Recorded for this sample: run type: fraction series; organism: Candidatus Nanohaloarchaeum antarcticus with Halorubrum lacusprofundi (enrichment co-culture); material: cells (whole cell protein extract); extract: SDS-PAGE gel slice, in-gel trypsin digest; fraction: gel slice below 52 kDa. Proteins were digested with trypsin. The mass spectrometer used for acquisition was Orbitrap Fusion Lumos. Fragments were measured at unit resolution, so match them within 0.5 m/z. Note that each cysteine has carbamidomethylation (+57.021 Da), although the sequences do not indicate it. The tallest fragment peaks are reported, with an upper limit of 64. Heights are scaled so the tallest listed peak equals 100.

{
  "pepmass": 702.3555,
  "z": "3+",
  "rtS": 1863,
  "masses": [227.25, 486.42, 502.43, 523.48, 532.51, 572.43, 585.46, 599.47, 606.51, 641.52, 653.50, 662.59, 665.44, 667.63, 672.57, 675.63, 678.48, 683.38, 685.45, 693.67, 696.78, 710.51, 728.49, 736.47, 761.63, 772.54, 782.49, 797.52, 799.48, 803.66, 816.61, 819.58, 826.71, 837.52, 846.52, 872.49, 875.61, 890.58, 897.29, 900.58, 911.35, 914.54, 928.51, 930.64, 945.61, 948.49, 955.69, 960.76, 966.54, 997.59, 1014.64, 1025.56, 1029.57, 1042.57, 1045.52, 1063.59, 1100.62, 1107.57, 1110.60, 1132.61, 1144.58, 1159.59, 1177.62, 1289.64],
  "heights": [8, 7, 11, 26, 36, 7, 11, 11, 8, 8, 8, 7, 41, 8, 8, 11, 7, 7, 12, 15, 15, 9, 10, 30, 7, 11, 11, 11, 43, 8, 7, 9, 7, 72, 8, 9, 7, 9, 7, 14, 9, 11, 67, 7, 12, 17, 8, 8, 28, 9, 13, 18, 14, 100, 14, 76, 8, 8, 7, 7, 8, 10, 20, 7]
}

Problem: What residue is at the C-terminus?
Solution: Arginine, i.e. R.

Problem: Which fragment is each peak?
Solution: 502.43 is y4 | 665.44 is y5 | 736.47 is y6 | 837.52 is y7 | 966.54 is y8 | 1063.59 is y9 | 532.51 is y9++ | 1177.62 is y10 | 486.42 is b4 | 585.46 is b5 | 799.48 is b7 | 928.51 is b8 | 1042.57 is b9 | 685.45 is b12++ | 819.58 is y7-H2O | 948.49 is y8-H2O | 523.48 is y9-H2O++ | 1159.59 is y10-H2O | 1289.64 is y11-NH3 | 683.38 is b6-NH3 | 782.49 is b7-NH3 | 1025.56 is b9-NH3 | 696.78 is p-H2O+++

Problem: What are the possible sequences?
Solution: RLSEVDVENPETAYEVVR (prob. 0.99)

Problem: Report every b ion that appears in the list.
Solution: b4, b5, b7, b8, b9 and b12.

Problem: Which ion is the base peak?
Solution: The identity of the m/z 1042.57 peak is b9: the first 9 residues (RLSEVDVEN), charge 1+.

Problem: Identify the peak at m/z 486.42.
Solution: m/z 486.42 corresponds to b4, i.e. the first 4 residues (RLSE), charge 1+.